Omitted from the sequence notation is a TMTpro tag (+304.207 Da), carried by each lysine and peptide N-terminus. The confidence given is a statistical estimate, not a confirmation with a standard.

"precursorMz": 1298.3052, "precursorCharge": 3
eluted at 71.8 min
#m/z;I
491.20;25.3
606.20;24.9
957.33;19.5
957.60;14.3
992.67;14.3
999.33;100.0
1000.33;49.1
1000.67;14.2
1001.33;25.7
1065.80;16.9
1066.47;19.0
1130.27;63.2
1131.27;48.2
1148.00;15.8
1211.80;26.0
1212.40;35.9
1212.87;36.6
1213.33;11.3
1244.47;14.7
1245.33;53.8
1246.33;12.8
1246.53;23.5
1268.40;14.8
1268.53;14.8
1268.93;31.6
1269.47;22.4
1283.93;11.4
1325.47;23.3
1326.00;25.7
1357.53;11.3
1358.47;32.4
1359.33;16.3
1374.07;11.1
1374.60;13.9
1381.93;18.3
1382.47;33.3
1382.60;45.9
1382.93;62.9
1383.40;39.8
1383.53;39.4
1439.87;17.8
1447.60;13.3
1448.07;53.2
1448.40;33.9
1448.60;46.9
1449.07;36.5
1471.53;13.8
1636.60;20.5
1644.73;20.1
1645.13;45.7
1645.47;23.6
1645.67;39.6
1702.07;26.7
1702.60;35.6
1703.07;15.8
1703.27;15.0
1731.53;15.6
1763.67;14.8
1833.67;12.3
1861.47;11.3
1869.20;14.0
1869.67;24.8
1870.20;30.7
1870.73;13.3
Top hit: ADN[Deamidated]NFNKEQQNAFYEILNMPNLNEEQR
Match confidence: 0.35
Also possible: ADNNFNKEQQN[Deamidated]AFYEILNMPNLNEEQR, probability 0.15; ADNN[Deamidated]FNKEQQNAFYEILNMPNLNEEQR, probability 0.10; ADNNFN[Deamidated]KEQQNAFYEILNMPNLNEEQR, probability 0.10; something unlisted, probability 0.30
Positional isomers that this scan does not fully resolve.
Peaks accounted for (best match):
| m/z | ion |
|---|---|
| 999.33 | y8 |
| 1130.27 | y9 |
| 1244.47 | y10 |
| 1357.53 | y11 |
| 1644.73 | y24++ |
| 1702.07 | y25++ |
| 491.20 | b2 |
| 606.20 | b3 |
| 957.33 | b11++ |
| 992.67 | b12++ |
| 1066.47 | b13++ |
| 1148.00 | b14++ |
| 1212.40 | b15++ |
| 1268.93 | b16++ |
| 1325.47 | b17++ |
| 1382.60 | b18++ |
| 1448.07 | b19++ |
| 1731.53 | b24++ |
| 1000.33 | y8 isotope |
| 1131.27 | y9 isotope |

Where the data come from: The sample derives from Homo sapiens. Sample conditions: material: pluripotent stem cell chromatin; extract: anti-PCGF3+5 chromatin immunoprecipitation (RIME). The protein sample was treated with trypsin for digestion. How were the spectra acquired? On Orbitrap Fusion Lumos, using CID. Fragments were measured at unit resolution, so match them within 0.5 m/z.